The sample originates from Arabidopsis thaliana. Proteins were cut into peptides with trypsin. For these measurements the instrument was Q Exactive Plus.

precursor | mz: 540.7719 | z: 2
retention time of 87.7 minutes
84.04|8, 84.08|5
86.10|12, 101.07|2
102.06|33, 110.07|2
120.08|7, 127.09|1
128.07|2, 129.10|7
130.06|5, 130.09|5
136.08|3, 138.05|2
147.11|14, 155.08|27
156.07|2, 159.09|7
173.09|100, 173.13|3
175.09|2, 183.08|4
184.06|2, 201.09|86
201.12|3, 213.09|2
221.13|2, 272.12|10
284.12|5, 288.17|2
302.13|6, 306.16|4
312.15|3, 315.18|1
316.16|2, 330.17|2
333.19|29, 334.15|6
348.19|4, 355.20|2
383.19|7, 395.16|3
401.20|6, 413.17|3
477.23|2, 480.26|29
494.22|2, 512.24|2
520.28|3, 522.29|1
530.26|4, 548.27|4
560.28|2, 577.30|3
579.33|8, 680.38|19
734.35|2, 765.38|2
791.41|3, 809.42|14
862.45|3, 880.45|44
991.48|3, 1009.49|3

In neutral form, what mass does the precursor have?
In daltons, 1079.529, from (m/z − 1.00728) × 2.

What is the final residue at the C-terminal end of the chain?
It is lysine (K).

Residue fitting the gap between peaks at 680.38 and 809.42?
Measured gap 129.04 versus residue mass 129.04: a match to glutamate (E).

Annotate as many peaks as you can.
147.11 = y1 +K, 333.19 = y2 +W, 480.26 = y3 +F, 579.33 = y4 +V, 680.38 = y5 +T, 809.42 = y6 +E, 880.45 = y7 +A, 1009.49 = y8 +E, 201.09 = b2 +AE, 272.12 = b3 +A, 129.10 = y1-H2O, 130.09 = y1-NH3, 315.18 = y2-H2O, 316.16 = y2-NH3, 791.41 = y6-H2O, 862.45 = y7-H2O, 991.48 = y8-H2O, 183.08 = b2-H2O, 173.09 = a2, 173.13 = int TV-CO, 201.12 = int TV, 284.12 = int AET-H2O, 302.13 = int AET, 306.16 = int FW-CO, 312.15 = int ETV-H2O, 330.17 = int ETV, 334.15 = int FW, 348.19 = int TVF, 401.20 = int AETV, 477.23 = int ETVF, 84.04 = immonium E-H2O, 84.08 = immonium K-NH3, 102.06 = immonium E, 120.08 = immonium F, 159.09 = immonium W

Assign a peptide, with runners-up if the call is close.
1) AEAETVFWK, probability 0.99

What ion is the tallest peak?
The peak at m/z 173.09 comes from a2, that is, the first 2 residues (AE), charge 1+, minus CO.

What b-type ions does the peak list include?
b2 and b3.

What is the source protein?
At5g02890 (At5g02890, Q9LYZ6), residues 132 to 140; it is shared, with other genes numbering 2.

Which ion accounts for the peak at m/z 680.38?
m/z 680.38 = y5; the last 5 residues (TVFWK), charge 1+.